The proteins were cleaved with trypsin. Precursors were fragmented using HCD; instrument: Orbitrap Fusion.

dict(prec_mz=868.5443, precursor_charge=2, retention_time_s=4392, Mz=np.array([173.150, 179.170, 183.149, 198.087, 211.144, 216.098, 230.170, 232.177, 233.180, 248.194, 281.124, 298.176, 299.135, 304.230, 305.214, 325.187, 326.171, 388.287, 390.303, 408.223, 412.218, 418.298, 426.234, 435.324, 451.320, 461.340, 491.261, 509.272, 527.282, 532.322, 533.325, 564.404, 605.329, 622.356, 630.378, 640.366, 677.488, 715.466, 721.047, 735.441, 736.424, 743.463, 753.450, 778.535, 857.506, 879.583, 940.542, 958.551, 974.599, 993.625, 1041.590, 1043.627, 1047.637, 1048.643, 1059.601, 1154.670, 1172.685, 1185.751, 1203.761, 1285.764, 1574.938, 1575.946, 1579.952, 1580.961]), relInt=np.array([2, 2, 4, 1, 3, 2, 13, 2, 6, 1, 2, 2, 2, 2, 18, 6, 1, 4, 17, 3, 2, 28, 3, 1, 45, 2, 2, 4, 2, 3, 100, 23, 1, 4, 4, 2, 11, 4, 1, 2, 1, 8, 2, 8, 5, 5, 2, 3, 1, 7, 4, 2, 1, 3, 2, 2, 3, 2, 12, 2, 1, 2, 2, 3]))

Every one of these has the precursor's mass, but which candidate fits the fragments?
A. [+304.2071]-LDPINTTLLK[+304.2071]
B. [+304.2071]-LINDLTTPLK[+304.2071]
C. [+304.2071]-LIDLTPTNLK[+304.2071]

A, that is, [+304.2071]-LDPINTTLLK[+304.2071].

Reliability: 99%
Marked peaks: 451.320 -> y1 | 564.404 -> y2 | 677.488 -> y3 | 778.535 -> y4 | 879.583 -> y5 | 993.625 -> y6 | 1203.761 -> y8 | 418.298 -> b1 | 533.325 -> b2 | 630.378 -> b3 | 743.463 -> b4 | 857.506 -> b5 | 958.551 -> b6 | 1059.601 -> b7 | 1172.685 -> b8 | 1285.764 -> b9 | 1185.751 -> y8-H2O | 940.542 -> b6-H2O | 1041.590 -> b7-H2O | 1154.670 -> b8-H2O | 390.303 -> a1 | 715.466 -> a4 | 183.149 -> internal PI-CO | 198.087 -> internal NT-H2O | 211.144 -> internal PI | 216.098 -> internal NT | 325.187 -> internal PIN | 326.171 -> internal DPI | 426.234 -> internal PINT | 527.282 -> internal PINTT | 640.366 -> internal PINTTL | 305.214 -> cleaved tag